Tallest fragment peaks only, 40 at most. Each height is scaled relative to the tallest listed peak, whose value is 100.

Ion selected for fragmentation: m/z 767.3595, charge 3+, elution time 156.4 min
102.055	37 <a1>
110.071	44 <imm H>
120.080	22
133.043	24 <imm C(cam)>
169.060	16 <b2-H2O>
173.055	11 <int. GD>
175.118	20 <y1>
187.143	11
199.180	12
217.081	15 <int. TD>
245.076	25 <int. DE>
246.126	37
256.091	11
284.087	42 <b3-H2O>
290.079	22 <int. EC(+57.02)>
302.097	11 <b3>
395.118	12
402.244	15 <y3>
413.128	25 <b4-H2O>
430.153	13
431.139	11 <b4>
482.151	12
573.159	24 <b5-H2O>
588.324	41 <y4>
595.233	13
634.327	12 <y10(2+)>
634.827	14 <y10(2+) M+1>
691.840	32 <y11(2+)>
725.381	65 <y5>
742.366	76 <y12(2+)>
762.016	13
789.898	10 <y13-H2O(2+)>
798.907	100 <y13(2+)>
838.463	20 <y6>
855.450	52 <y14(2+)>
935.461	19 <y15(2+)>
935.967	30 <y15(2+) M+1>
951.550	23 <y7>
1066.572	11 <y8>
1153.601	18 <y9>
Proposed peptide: EGDEC(+57.02)ILTDNSDLIHWNIR
Assignment confidence: secure
Lower-ranked matches: none close
Mods: carbamidomethylation on C5
Calculated mass: 2299.0539 Da
Precursor mass error: +1.2 ppm
Matched intensity: 85%
Source protein: Calponin-homology (CH) domain-containing protein (Bm7639, A0A4E9FH07)
Species: Brugia malayi
Order not shown by the fragments: E1-D3, N17-I18

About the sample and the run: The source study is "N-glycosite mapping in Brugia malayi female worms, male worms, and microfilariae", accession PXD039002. Sampled organism(s): Brugia malayi. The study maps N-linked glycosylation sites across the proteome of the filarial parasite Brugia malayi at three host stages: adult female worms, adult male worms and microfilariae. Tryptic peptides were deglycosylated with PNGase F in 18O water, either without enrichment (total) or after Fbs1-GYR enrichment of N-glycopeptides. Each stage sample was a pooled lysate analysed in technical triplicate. The sample: material: whole worms; time: adult male; treatment: PNGase F deglycosylation in 18O water; extract: total tryptic peptides (no enrichment). Digestion protease: trypsin. These spectra were measured on Q Exactive.